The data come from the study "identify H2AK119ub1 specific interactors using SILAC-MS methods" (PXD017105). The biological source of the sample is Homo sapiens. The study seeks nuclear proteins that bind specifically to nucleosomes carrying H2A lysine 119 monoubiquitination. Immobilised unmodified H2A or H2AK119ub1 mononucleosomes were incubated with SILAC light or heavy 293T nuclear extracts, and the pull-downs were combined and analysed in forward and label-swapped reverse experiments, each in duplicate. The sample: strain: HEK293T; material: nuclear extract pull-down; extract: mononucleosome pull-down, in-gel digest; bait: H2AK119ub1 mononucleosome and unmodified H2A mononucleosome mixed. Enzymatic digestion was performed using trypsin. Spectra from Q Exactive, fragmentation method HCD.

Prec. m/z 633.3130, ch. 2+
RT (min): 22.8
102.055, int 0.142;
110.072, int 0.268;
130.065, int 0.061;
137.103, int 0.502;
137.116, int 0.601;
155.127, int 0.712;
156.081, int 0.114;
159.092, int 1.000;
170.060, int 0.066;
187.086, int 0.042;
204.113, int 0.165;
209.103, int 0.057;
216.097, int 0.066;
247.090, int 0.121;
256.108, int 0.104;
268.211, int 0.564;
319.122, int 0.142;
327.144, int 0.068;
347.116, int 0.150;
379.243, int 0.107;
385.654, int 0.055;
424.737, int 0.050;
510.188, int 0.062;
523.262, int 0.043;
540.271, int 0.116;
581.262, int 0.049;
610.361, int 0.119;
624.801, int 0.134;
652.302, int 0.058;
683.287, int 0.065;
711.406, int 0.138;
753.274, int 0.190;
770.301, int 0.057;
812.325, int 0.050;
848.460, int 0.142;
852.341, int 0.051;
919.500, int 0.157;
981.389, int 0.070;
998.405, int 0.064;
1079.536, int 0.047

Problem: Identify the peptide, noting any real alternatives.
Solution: WC(cam)AHTNVELK(+8) - very high, 99%

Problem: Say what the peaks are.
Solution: 102.055 = imm E; 110.072 = imm H; 137.116 = y1-H2O; 155.127 = y1; 159.092 = imm W; 209.103 = internal AH; 216.097 = internal TN; 268.211 = y2; 319.122 = a2; 347.116 = b2; 379.243 = y3-H2O; 385.654 = b6++; 424.737 = y7++; 540.271 = y9++; 610.361 = y5; 624.801 = prec-NH3++; 711.406 = y6; 753.274 = b6-NH3; 770.301 = b6; 848.460 = y7; 852.341 = b7-NH3; 919.500 = y8; 981.389 = b8-NH3; 998.405 = b8; 1079.536 = y9

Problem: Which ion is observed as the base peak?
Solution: The peak at m/z 159.092 is the ion imm W, which here means the immonium ion of tryptophan.

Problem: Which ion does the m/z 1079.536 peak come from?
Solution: The peak at m/z 1079.536 is assigned to y9, which represents the last 9 residues (CAHTNVELK), charge 1+.

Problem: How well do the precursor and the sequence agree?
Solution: Calculation gives m/z 633.3130, hence an error of 0.0 ppm.